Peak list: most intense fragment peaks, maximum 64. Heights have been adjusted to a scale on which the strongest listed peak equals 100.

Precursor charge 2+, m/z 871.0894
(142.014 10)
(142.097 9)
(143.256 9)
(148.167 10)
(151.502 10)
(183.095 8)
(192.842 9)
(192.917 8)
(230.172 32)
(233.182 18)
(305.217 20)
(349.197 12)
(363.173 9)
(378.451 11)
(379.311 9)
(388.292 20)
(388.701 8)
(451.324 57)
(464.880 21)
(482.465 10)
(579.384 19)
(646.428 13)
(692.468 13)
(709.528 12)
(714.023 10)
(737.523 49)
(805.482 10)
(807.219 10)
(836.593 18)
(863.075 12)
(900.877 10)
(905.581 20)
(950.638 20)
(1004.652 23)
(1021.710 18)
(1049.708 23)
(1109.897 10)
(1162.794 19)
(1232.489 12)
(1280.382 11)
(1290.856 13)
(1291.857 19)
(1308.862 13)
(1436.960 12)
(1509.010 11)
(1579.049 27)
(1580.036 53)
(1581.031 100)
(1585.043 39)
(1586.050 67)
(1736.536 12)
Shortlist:
- [TMTpro]-K[TMTpro]VNVLQK[TMTpro]: high
Modified residues: a TMTpro tag on the N-terminus, a TMTpro tag on K1 and a TMTpro tag on K7
Intensity explained: 34%
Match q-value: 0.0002
Protein: ELKS/Rab6-interacting/CAST family member 1 (Erc1, Q99MI1)
Species: Mus musculus
Neutral mass: 1740.164 Da
Order not shown by the fragments: none
Annotation:
451.324,y1
579.384,y2
692.468,y3
905.581,y5
1004.652,y6
737.523,b1
836.593,b2
950.638,b3
1049.708,b4
1162.794,b5
1290.856,b6
709.528,a1
1021.710,a4
305.217,whole tag
1291.857,b6 isotope

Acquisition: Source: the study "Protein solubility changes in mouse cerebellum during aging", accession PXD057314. The sample under study is from Mus musculus. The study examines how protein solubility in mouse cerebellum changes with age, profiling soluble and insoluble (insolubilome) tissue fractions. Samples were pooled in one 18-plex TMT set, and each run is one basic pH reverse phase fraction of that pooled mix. Cleavage enzyme: trypsin. MS instrument: Orbitrap Exploris 480 | fragmentation: HCD.